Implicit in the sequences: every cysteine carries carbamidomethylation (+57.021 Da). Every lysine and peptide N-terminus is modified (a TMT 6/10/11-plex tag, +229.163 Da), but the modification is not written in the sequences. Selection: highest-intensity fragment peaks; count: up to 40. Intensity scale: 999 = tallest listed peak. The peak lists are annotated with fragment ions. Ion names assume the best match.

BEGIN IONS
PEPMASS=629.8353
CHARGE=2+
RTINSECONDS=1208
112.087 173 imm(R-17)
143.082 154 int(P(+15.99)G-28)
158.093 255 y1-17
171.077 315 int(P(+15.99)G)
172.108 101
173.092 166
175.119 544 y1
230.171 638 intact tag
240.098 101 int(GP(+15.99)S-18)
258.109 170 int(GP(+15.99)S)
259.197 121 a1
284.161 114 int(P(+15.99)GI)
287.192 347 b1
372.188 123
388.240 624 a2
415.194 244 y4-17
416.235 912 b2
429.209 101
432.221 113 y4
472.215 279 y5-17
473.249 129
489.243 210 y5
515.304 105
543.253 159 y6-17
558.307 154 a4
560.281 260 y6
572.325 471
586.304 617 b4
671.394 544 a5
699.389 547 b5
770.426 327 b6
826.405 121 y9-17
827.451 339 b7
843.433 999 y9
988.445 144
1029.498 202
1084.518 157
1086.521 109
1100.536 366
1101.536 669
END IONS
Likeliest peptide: GEP(+15.99)GIAGP(+15.99)SGR
Conf.: 0.75
Competing matches: anything else, probability 0.25
Precursor neutral mass: 1257.656 Da

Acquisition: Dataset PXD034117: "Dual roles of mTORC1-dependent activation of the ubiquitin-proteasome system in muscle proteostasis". The biological source of the sample is Mus musculus. Conditions of this sample: material: skeletal muscle. Proteins were digested with trypsin. Acquisition instrument: Q Exactive HF.